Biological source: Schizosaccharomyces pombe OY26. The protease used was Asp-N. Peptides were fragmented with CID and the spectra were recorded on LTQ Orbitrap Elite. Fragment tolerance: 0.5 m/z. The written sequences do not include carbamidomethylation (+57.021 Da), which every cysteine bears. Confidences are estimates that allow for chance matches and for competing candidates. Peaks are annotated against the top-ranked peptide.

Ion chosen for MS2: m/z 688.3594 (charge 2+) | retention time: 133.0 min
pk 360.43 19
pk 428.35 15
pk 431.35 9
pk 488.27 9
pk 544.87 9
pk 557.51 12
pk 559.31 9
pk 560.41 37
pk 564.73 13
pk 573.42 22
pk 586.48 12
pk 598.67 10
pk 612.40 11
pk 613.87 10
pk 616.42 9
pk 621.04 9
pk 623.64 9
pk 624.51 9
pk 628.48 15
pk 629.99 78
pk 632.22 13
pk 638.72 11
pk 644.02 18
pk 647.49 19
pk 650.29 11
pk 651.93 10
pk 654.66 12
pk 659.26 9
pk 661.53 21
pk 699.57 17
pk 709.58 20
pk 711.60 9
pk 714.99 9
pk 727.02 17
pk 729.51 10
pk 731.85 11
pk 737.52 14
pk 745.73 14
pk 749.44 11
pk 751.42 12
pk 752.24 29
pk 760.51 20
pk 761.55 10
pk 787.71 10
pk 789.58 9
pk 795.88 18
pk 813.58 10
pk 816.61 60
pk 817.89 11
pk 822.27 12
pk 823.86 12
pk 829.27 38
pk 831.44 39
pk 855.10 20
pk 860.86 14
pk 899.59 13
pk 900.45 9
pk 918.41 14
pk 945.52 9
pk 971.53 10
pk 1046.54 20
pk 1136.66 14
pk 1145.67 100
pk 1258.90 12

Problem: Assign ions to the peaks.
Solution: b3 = 360.43 | b4 = 431.35 | b5 = 560.41 | y6 = 616.42 | b6 = 647.49 | y7-H2O = 711.60 | y7 = 729.51 | b7 = 760.51 | b7 isotope = 761.55 | b8-H2O = 813.58 | y8 = 816.61 | b8 = 831.44 | b9 = 918.41 | y9 = 945.52 | b10 = 1046.54 | b11 = 1145.67 | b12 = 1258.90

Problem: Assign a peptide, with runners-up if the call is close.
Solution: DMIAESLASQVLV (prob. 99%)

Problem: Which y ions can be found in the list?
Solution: y6, y7, y8 and y9.